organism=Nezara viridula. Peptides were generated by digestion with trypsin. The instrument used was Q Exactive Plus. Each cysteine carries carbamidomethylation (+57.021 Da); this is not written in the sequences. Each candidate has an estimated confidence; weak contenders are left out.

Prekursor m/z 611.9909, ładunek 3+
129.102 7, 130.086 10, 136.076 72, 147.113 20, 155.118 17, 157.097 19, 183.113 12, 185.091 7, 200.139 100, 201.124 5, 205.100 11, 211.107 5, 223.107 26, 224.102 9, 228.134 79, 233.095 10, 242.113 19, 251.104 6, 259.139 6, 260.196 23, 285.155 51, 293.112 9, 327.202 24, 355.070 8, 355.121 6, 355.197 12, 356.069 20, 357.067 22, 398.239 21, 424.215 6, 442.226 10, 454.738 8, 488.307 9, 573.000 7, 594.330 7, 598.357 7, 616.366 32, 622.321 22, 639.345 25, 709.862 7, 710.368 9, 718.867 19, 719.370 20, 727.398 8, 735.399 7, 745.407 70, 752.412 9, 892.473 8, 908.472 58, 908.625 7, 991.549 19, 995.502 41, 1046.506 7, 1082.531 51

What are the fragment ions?
147.113 -> y1 +K, 260.196 -> y2 +L, 488.307 -> y4 +DL, 616.366 -> y5 +Q, 745.407 -> y6 +E, 908.472 -> y7 +Y, 454.738 -> y7^2, 995.502 -> y8 +S, 1082.531 -> y9 +S, 718.867 -> y13^2, 228.134 -> b2 +NL, 285.155 -> b3 +G, 398.239 -> b4 +L, 639.345 -> b7 +PSG, 129.102 -> y1-H2O, 130.086 -> y1-NH3, 598.357 -> y5-H2O, 727.398 -> y6-H2O, 709.862 -> y13-H2O^2, 211.107 -> b2-NH3, 622.321 -> b7-NH3, 735.399 -> b8-NH3, 200.139 -> a2, 157.097 -> int PS-CO, 183.113 -> int LS-H2O, 185.091 -> int PS, 201.124 -> int LS, 223.107 -> int SY-CO, 224.102 -> int PSG-H2O, 242.113 -> int PSG, 251.104 -> int SY, 293.112 -> int YE, 355.197 -> int GLPS, 442.226 -> int PSGLS, 136.076 -> Imm-Y, 710.368 -> y13-H2O^2 isotope, 719.370 -> y13^2 isotope

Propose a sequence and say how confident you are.
NLGLPSGLSSYEQDLLK - firm, 99%

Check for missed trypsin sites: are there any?
Zero.